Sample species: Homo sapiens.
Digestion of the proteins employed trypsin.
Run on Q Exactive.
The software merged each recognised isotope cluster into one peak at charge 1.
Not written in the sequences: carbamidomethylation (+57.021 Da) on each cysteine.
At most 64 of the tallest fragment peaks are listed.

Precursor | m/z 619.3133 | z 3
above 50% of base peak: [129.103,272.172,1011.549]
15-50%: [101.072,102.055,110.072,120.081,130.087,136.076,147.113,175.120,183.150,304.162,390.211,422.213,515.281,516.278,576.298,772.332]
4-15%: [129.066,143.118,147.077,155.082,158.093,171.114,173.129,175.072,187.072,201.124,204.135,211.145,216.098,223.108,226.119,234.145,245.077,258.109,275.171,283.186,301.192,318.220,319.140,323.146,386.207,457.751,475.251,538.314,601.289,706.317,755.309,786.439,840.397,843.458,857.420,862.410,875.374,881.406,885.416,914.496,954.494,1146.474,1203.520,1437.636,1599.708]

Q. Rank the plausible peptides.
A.
  NSDRNQGLQGPLTAEQK: 99%

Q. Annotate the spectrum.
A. imm Q = 101.072 | imm E = 102.055 | y1-H2O = 129.103 | y1-NH3 = 130.087 | y1 = 147.113 | y2 = 275.171 | y3-H2O = 386.207 | y4 = 475.251 | y5 = 576.298 | b7-NH3 = 755.309 | b7 = 772.332 | y7 = 786.439 | y8 = 843.458 | a8 = 857.420 | b8 = 885.416 | y9-NH3 = 954.494

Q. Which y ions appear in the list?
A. y1, y2, y4, y5, y7 and y8.

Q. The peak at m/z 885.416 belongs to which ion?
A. The signal at m/z 885.416 corresponds to b8, namely the first 8 residues (NSDRNQGL), charge 1+.

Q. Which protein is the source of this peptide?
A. Pre-mRNA-splicing factor CWC25 homolog (CWC25, Q9NXE8), residues 233 to 249.